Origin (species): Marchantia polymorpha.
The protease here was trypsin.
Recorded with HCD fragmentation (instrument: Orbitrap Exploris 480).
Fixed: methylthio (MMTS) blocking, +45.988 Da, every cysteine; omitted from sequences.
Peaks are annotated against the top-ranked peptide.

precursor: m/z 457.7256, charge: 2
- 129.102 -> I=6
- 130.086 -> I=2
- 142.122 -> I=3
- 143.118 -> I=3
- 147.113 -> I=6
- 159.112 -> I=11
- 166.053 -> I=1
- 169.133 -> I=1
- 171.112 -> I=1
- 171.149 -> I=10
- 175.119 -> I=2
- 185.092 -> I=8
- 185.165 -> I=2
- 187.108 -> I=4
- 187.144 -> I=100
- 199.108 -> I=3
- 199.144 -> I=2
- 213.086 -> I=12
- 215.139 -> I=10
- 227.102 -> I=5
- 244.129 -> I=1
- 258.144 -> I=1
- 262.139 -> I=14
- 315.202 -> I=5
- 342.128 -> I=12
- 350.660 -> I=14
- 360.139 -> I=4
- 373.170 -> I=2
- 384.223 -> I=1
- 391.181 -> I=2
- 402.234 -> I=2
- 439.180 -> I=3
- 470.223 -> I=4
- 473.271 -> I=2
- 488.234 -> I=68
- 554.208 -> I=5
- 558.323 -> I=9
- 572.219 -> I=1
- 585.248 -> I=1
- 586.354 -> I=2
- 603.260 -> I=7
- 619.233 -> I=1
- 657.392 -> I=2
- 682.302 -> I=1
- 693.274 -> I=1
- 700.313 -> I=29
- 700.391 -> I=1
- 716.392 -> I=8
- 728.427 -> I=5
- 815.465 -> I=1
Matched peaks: 147.113 = y1, 262.139 = y2, 391.181 = y3, 488.234 = y4, 603.260 = y5, 700.313 = y6, 350.660 = y6²⁺, 215.139 = b2, 129.102 = y1-H2O, 130.086 = y1-NH3, 244.129 = y2-H2O, 373.170 = y3-H2O, 470.223 = y4-H2O, 585.248 = y5-H2O, 682.302 = y6-H2O, 187.144 = a2, 185.092 = internal PD-CO, 199.108 = internal PE-CO, 213.086 = internal PD, 227.102 = internal PE, 342.128 = internal DPE, 439.180 = internal PDPE, 554.208 = internal PDPED
Likeliest peptide: TIPDPEDK - high, 99%
Chemical formula: C39H63N9O16
Monoisotopic mass: 913.4393 Da
Matched intensity: 78%
Observed mass: 913.437 Da
Residues whose order the peaks leave open: T1-I2
Probable second peptide in the scan: SVAAIASPAK/2 at m/z 457.77, with 187.108 = b2, 258.144 = b3, 315.202 = y3, 402.234 = y4, 473.271 = y5, 586.354 = y6, 657.392 = y7, 728.427 = y8